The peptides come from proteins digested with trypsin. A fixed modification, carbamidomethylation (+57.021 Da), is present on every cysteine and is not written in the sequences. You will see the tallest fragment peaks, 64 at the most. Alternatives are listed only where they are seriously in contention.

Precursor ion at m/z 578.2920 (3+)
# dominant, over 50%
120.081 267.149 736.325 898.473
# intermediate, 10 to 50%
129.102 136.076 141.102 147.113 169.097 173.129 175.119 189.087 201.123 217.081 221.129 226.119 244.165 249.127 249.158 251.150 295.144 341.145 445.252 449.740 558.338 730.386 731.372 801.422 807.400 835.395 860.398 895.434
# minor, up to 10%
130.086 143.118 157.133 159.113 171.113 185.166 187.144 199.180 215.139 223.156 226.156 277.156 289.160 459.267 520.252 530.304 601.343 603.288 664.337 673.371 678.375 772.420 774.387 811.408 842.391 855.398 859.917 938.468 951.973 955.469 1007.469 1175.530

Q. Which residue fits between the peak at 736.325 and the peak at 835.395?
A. That is a gap of 99.070, so it matches valine (V) (residue mass 99.068).

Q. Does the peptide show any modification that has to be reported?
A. Nope.

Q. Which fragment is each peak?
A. Imm-Y (136.076), y1+ (175.119), PAG internal (226.119), a2+ (249.158), b2+ (277.156), y3+ (289.160), PAGD internal (341.145), y5+ (445.252), y10++ (449.740), y6+ (558.338), b6-H2O+ (603.288), y7+ (673.371), y8+ (730.386), b7+ (736.325), y9+ (801.422), b8+ (835.395), y10+ (898.473), b12+ (1175.530)

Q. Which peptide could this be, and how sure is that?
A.
  YIGADTDVPAGDIGVGGR, probability 0.90

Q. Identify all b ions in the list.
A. b2, b7, b8 and b12.